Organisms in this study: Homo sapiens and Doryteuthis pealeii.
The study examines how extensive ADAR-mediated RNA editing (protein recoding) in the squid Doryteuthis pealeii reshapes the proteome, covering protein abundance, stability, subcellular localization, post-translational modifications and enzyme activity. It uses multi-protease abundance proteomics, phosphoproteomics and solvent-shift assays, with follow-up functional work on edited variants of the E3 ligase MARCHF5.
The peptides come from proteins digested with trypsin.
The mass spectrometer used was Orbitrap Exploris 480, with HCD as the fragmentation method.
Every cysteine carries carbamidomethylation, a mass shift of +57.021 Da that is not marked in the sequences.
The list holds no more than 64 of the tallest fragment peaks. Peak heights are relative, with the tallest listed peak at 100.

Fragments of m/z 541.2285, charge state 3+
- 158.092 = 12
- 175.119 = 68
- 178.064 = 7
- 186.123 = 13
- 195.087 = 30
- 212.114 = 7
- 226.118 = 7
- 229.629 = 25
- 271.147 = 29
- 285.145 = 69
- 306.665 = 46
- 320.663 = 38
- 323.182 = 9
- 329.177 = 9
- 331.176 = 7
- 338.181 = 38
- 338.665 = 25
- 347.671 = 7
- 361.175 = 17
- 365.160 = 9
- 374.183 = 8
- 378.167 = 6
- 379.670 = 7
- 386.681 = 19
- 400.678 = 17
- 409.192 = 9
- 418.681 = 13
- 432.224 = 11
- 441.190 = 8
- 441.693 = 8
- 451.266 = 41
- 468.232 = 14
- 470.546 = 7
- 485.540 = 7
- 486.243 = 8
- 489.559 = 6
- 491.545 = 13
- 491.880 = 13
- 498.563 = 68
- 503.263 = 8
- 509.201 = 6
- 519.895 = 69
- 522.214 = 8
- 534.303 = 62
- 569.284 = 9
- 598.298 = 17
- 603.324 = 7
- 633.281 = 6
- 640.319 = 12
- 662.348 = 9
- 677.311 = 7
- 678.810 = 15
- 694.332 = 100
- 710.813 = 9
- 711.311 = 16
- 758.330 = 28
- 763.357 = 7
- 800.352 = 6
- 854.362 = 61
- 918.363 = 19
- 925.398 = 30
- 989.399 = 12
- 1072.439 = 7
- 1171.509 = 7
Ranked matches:
1. HGKYM(ox)ACCM(ox)LYR - confident
Mods: oxidation on M5 and oxidation on M9; Molecular formula: C67H104N20O19S4; Mass error: -2.0 ppm; Intensity explained: 52%; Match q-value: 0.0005; Precursor neutral mass: 1620.664 Da
What each peak is: y1 = 175.119, y2 = 338.181, y3 = 451.266, y4 = 598.298, y5 = 758.330, y5++ = 379.670, y6 = 918.363, y7 = 989.399, b2 = 195.087, b3 = 323.182, b4 = 486.243, b5 = 633.281, y1-NH3 = 158.092, y4-CH4SO = 534.303, y5-CH4SO = 694.332, y5-CH4SO++ = 347.671, y6-CH4SO = 854.362, y7-CH4SO = 925.398, y8-CH4SO = 1072.439, b4-H2O = 468.232, b5-CH4SO = 569.284, b6-CH4SO = 640.319, b7-CH4SO = 800.352, prec-CH4SO+++ = 519.895